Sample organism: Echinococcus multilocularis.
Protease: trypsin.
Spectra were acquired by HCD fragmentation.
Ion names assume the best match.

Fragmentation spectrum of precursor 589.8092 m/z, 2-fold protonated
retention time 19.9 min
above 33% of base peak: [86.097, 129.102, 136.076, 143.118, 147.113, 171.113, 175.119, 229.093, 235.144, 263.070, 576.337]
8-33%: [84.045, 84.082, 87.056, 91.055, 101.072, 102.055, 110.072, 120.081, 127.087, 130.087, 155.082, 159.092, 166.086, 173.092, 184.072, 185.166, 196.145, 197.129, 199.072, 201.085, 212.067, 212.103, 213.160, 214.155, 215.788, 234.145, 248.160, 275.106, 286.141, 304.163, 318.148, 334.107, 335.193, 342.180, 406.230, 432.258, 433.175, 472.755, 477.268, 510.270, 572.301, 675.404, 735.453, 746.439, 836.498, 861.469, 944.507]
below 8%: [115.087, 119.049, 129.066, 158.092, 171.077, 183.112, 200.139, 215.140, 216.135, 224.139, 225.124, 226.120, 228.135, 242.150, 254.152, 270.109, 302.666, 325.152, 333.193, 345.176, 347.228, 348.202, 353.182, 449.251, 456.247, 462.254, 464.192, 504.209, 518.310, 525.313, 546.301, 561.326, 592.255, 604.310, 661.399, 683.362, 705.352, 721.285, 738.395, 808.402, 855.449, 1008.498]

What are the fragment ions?
147.113 -> y1+ +K | 234.145 -> y2+ +S | 335.193 -> y3+ +T | 406.230 -> y4+ +A | 477.268 -> y5+ +A | 576.337 -> y6+ +V | 675.404 -> y7+ +V | 746.439 -> y8+ +A | 861.469 -> y9+ +D | 1008.498 -> y10+ +M[Oxidation] | 171.113 -> b2+ +AV | 318.148 -> b3+ +M[Oxidation] | 433.175 -> b4+ +D | 504.209 -> b5+ +A | 129.102 -> y1-H2O+ | 130.087 -> y1-NH3+ | 216.135 -> y2-H2O+ | 944.507 -> y10-CH4SO+ | 254.152 -> b3-CH4SO+ | 143.118 -> a2+ | 242.150 -> int VAA | 286.141 -> int DAV | 334.107 -> int M[Oxidation]DA | 84.082 -> K-NH3 immonium

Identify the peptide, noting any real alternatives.
AVM[Oxidation]DAVVAATSK (0.99)

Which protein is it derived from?
Phosphoglycerate kinase (EmuJ_001043100, A0A068YDR2), residues 352 to 363.

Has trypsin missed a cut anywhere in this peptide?
Zero.

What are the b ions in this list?
b2, b3, b4 and b5.